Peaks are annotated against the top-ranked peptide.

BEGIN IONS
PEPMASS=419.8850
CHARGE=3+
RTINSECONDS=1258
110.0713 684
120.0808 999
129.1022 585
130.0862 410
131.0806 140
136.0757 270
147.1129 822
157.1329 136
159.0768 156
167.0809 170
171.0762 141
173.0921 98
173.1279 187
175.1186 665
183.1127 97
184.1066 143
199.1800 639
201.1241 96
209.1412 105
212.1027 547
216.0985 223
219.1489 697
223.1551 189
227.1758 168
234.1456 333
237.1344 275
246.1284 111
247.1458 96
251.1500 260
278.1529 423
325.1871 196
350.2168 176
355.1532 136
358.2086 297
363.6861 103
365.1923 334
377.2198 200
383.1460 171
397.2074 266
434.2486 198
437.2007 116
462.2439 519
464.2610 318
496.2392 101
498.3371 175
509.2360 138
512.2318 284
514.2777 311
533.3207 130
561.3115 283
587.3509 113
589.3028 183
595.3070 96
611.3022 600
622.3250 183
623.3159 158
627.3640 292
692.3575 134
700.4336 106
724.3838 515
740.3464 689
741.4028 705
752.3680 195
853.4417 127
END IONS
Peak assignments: y1 = 147.11 | y2^2 = 131.08 | y3 = 358.21 | y7 = 740.35 | y8 = 853.44 | b2 = 247.15 | y1-H2O = 129.10 | y1-NH3 = 130.09 | a2 = 219.15 | imm. H = 110.07 | imm. F = 120.08
First choice: FVSAIGGMHPNK (near certain, 99%)
Mods: none
Elemental formula: C56H88N16O15S
Cleavages seen: 6 of 11
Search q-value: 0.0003
Protein match: SCARB2 protein (SCARB2, A6QQP4)
Location: 349-360
Organism: Bos taurus
Neutral mass: 1256.633 Da

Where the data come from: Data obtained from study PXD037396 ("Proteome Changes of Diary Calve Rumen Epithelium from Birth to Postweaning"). Taxonomy: Bos taurus. The study follows how the rumen epithelium of dairy calves changes in protein make-up from birth to after weaning. Male Holstein calves were sampled at day 0, 30, 60 and 90 of age, five per age. Their rumen epithelium was profiled by label-free shotgun proteomics. Sample details: strain: Holstein; material: rumen epithelium. Protein cleavage by trypsin. Acquisition details: instrument Q Exactive HF, fragmentation HCD.